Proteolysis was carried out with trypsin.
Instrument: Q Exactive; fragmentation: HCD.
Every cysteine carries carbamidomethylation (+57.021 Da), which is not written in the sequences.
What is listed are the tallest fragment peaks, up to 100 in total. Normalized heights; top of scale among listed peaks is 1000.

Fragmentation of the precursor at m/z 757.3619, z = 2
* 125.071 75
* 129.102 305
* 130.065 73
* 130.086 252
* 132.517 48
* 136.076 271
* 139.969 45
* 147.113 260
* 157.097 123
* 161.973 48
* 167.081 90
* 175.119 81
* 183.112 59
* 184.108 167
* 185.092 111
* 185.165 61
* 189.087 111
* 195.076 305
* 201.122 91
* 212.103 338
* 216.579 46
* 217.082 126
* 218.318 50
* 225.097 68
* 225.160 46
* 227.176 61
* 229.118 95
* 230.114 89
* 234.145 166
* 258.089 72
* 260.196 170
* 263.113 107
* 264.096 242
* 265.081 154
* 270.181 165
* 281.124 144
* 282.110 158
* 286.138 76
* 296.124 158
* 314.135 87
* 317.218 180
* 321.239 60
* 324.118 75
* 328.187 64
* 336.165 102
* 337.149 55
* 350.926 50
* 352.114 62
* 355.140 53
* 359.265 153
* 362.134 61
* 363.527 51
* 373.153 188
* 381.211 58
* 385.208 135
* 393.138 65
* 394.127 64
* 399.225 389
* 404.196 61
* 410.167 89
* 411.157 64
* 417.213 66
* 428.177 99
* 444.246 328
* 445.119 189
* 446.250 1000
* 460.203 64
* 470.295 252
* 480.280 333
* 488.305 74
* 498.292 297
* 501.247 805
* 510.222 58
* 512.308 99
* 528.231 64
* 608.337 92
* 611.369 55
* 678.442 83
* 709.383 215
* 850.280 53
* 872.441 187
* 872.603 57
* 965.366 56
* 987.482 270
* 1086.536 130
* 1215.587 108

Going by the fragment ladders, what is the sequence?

Precursor m/z 757.3619 at 2+ works out to 1512.709 Da neutral mass.

y series read C-terminus first; origin at water plus a proton (19.018):
y1 147.113: +128.095 = K
y2 260.196: +113.083 = L/I
y3 317.218: +57.022 = G
y4 480.280: +163.062 = Y
y5 608.337: +128.057 = Q
y6 709.383: +101.046 = T
y7 872.441: +163.058 = Y
y8 987.482: +115.041 = D
y9 1086.536: +99.054 = V
y10 1215.587: +129.051 = E
Going from the last y ion to the whole peptide (MH+): 298.13 = a stretch that the mass alone does not identify

From a start of one proton (1.007), the b ions read from the N-terminal end:
b2 212.103: +211.096 = a gap consistent with N + P
b4 428.177: +216.074 = a gap consistent with D + T, or E + S

Between the cleavages of b 212.103 and y 1215.587, by the precursor mass: 87.03 = S

Together the steps give {211.096}SEVDYTQYGLK, with each open stretch written as its mass. L is written for L/I.

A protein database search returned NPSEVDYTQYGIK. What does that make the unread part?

- NP: calculated 211.096, observed 211.096
The whole peptide comes to 1512.710 Da, against 1512.709 measured.

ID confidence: 0.99
Fragment matches: {"b2+": 212.10, "y4+": 480.28, "y1-H2O+": 129.10, "b2-NH3+": 195.08, "immonium Y": 136.08, "y8+": 987.48, "y1+": 147.11, "y1-NH3+": 130.09, "y6+": 709.38, "y7+": 872.44, "y3+": 317.22, "y2+": 260.20, "a2+": 184.11, "PSE-H2O internal": 296.12, "b3-NH3+": 282.11, "b3-H2O+": 281.12, "y9+": 1086.54, "y10+": 1215.59, "b4+": 428.18, "y5+": 608.34, "b4-H2O+": 410.17, "PSE internal": 314.14, "PSEVD internal": 528.23, "b5-NH3+": 510.22}